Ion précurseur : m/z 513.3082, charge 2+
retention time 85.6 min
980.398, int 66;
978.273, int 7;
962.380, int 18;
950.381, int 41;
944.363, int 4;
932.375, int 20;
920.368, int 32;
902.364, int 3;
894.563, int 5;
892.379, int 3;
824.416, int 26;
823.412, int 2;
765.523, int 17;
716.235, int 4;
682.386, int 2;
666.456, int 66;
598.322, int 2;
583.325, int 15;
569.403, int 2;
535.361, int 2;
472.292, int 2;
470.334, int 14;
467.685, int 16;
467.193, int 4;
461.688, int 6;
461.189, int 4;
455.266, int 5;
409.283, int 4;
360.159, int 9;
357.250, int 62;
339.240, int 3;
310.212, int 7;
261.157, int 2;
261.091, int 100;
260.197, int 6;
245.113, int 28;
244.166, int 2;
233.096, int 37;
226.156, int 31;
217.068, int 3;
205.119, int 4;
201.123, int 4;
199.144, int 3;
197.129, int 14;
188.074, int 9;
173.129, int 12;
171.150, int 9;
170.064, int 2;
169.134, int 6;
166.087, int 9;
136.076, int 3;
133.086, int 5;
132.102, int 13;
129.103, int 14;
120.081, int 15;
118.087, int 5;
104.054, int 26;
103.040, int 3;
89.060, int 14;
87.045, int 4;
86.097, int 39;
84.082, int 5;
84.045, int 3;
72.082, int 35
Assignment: MEVPVLPKI
Confidence: 0.99
Runners-up: none found
Elemental formula: C48H84N10O12S | Calculated monoisotopic mass: 1024.5991 Da | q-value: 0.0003 | Source protein: Nuclear pore complex protein Nup153 (NUP153, P49790) | Residues: 467-475 | Species: Homo sapiens | Order taken from the database: none
Peak assignments: V immonium at 72.08, E-H2O immonium at 84.05, K-NH3 immonium at 84.08, L/I immonium at 86.10, M immonium at 104.05, y1 at 132.10, VP-CO internal at 169.13, VP internal at 197.13, PK internal at 226.16, a2 at 233.10, y2 at 260.20, b2 at 261.09, PVL internal at 310.21, y3-H2O at 339.24, y3 at 357.25, b3 at 360.16, VPVL internal at 409.28, y4 at 470.33, PVLPK internal at 535.36, y5 at 569.40, y6 at 666.46, y7 at 765.52, y8 at 894.56

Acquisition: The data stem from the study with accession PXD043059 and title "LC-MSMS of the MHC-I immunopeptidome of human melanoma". The sample derives from Homo sapiens. Experimental condition: extract: MHC class I immunoprecipitated peptides. Measurement was carried out with no protease digestion. Instrument | orbitrap.